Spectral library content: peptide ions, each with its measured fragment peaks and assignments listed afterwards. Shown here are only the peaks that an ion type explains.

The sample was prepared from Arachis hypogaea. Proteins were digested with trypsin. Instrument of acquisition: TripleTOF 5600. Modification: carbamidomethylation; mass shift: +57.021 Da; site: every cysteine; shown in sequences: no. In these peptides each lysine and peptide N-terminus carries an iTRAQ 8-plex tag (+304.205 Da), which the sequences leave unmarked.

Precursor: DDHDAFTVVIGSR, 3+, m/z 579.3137
110.0693 : 999 imm H; 175.1187 : 255 y1; 302.1446 : 206 y3-NH3
305.2139 : 426 cleaved tag; 392.2460 : 486 a1; 394.1794 : 889 b4(2+)
420.2381 : 816 b1; 432.2573 : 170 y4; 531.3292 : 256 y5
535.2732 : 658 b2; 672.3233 : 389 b3; 731.4449 : 450 y7
858.3866 : 579 b5; 878.5090 : 169 y8; 1088.4984 : 300 b7-H2O
Confidence: 90%